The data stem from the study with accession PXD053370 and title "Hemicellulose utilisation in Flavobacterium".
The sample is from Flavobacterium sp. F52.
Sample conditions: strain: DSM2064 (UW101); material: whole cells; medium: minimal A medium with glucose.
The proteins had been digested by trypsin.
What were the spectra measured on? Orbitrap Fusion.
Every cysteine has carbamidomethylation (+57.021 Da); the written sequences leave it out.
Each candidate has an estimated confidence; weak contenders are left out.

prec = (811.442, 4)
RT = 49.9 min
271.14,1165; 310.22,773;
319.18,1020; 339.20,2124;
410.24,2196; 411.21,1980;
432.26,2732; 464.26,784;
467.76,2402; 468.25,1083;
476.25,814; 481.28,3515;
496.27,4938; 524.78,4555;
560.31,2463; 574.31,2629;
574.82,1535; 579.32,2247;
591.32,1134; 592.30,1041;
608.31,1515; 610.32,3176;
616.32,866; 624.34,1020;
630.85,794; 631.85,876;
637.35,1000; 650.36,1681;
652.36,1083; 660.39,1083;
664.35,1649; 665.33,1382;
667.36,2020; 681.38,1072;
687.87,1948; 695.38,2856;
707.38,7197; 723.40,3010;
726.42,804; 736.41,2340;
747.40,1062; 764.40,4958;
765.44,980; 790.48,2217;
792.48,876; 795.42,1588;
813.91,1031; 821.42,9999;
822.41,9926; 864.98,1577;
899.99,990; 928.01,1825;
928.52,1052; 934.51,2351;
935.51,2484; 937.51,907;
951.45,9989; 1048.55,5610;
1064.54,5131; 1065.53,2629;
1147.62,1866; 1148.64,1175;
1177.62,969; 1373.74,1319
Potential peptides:
#1 NVHLSGGVGIGGVLEPLQAAPVIIEDGAFIGSR (confidence 99%)
Elemental formula: C145H236N40O44
Calculated mass: 3241.7459 Da
Intensity explained: 71%
Residues the ladder does not order: N1-L4, S5-G6, P16-A19, P21-V22, G31-R33
Annotation:
271.14,1165 ?; 310.22,773 ?;
319.18,1020 y_3; 339.20,2124 internal PLQ;
410.24,2196 internal PLQA; 411.21,1980 b_9^2;
432.26,2732 y_4; 464.26,784 b_4;
467.76,2402 b_10^2; 468.25,1083 ?;
476.25,814 ?; 481.28,3515 internal PLQAA;
496.27,4938 b_11^2; 524.78,4555 b_12^2;
560.31,2463 ?; 574.31,2629 b_13^2;
574.82,1535 ?; 579.32,2247 y_5;
591.32,1134 ?; 592.30,1041 ?;
608.31,1515 b_6; 610.32,3176 ?;
616.32,866 ?; 624.34,1020 ?;
630.85,794 b_14^2; 631.85,876 ?;
637.35,1000 ?; 650.36,1681 y_6;
652.36,1083 ?; 660.39,1083 ?;
664.35,1649 ?; 665.33,1382 b_7;
667.36,2020 internal PVIIED; 681.38,1072 ?;
687.87,1948 ?; 695.38,2856 b_15^2;
707.38,7197 y_7; 723.40,3010 ?;
726.42,804 ?; 736.41,2340 a_8;
747.40,1062 ?; 764.40,4958 b_8;
765.44,980 ?; 790.48,2217 ?;
792.48,876 ?; 795.42,1588 ?;
813.91,1031 ?; 821.42,9999 b_9;
822.41,9926 y_8; 864.98,1577 ?;
899.99,990 b_19^2; 928.01,1825 ?;
928.52,1052 ?; 934.51,2351 b_10;
935.51,2484 b_20^2; 937.51,907 ?;
951.45,9989 y_9; 1048.55,5610 b_12;
1064.54,5131 y_10; 1065.53,2629 ?;
1147.62,1866 b_13; 1148.64,1175 ?;
1177.62,969 y_11; 1373.74,1319 y_13